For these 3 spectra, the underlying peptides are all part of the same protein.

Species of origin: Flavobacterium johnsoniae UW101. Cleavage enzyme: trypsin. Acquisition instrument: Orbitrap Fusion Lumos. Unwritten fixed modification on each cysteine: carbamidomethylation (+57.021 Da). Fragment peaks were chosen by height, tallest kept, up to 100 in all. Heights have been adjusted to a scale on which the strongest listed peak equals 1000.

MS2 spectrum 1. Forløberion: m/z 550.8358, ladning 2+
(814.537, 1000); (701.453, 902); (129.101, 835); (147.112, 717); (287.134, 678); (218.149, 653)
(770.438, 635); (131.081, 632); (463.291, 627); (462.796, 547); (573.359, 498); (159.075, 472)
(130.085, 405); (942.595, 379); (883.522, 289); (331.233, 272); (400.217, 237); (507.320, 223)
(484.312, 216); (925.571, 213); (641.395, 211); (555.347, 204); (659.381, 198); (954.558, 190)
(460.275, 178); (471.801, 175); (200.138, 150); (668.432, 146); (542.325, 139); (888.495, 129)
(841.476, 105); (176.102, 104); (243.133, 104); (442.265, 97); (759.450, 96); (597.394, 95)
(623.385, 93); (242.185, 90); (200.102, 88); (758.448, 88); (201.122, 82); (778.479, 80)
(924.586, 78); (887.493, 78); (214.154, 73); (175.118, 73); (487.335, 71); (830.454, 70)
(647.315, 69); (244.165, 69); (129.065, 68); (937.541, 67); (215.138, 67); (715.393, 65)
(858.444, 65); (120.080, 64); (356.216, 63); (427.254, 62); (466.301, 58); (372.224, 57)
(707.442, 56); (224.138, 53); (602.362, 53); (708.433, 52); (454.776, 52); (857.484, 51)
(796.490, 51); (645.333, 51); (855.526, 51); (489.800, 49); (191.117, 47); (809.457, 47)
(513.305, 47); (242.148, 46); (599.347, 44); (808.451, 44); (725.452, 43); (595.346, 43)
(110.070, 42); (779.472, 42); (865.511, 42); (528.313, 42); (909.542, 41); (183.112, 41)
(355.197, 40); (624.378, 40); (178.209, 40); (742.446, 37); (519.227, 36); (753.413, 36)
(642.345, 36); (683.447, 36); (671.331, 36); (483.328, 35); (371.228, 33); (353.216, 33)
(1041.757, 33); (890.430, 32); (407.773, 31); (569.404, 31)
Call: SAQLKLEIAK, 0.99
Fragment annotation: {"y1": 147.112, "y2": 218.149, "y3": 331.233, "y4": 460.275, "y5": 573.359, "y6": 701.453, "y7": 814.537, "y7 2+": 407.773, "y8": 942.595, "y8 2+": 471.801, "y9 2+": 507.320, "b2": 159.075, "b3": 287.134, "b4": 400.217, "b5": 528.313, "b6": 641.395, "b7": 770.438, "b8": 883.522, "b8 2+": 442.265, "b9": 954.558, "y1-H2O": 129.101, "y1-NH3": 130.085, "y2-H2O": 200.138, "y2-NH3": 201.122, "y5-H2O": 555.347, "y6-H2O": 683.447, "y8-H2O": 924.586, "y8-NH3": 925.571, "y8-H2O 2+": 462.796, "y8-NH3 2+": 463.291, "b6-H2O": 623.385, "b7-NH3": 753.413, "b8-H2O": 865.511, "b9-NH3": 937.541, "a2": 131.081, "a4": 372.224, "a7": 742.446, "a8": 855.526, "p-NH3 2+": 542.325, "int AQ": 200.102, "int QL-CO": 214.154, "int LE-CO": 215.138, "int QL": 242.148, "int LK": 242.185, "int LE": 243.133, "int KLE-H2O": 353.216, "int LEI": 356.216, "int KLE": 371.228, "int LEIA": 427.254, "int QLKL": 483.328, "int LKLE": 484.312}

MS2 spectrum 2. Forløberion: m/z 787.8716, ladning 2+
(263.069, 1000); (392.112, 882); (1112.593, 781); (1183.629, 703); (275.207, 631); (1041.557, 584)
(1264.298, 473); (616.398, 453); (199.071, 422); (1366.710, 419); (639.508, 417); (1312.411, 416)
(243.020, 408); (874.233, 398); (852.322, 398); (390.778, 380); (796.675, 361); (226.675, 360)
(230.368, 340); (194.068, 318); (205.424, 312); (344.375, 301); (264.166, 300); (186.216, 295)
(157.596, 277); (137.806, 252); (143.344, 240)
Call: M[Oxidation]DEAAFYDLIDKK, 0.99
Fragment annotation: {"y2": 275.207, "y5": 616.398, "y8": 1041.557, "y9": 1112.593, "y10": 1183.629, "b2": 263.069, "b3": 392.112, "b2-CH4SO": 199.071}

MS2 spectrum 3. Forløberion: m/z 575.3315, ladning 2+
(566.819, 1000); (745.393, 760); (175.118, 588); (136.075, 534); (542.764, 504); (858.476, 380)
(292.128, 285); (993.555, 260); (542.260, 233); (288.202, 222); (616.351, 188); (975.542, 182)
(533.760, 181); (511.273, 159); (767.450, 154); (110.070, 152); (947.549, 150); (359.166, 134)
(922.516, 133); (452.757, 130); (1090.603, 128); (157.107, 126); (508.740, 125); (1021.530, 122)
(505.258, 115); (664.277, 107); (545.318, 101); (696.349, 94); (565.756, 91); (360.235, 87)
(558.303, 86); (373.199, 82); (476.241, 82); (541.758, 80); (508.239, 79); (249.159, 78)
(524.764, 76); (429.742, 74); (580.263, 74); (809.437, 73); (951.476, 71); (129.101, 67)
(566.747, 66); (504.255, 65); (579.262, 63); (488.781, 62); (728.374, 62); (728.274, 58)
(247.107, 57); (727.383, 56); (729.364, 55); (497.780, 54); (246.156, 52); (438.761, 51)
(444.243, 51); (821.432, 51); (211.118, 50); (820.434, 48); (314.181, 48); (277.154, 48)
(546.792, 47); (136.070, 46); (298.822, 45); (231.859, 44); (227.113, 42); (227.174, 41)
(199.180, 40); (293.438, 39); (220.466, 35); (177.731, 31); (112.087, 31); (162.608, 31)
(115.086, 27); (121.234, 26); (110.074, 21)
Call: RALIQANHAR, 0.99
Fragment annotation: {"y1": 175.118, "y2": 246.156, "y6": 696.349, "y7": 809.437, "y8": 922.516, "y9": 993.555, "b7": 767.450, "b8 2+": 452.757, "b9": 975.542, "y1-H2O": 157.107, "b2-NH3": 211.118, "b8-NH3 2+": 444.243, "a9": 947.549, "p-NH3 2+": 566.819, "imm(H)": 110.070, "imm(R-NH3)": 112.087}

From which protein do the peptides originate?
Acriflavin resistance protein (Fjoh_1268, A5FKH7).

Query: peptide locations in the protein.
MDEAAFYDLIDKK (147-159), SAQLKLEIAK (311-320), RALIQANHAR (952-961).

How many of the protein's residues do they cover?
Sequence coverage is 3% (33 of 1058 residues).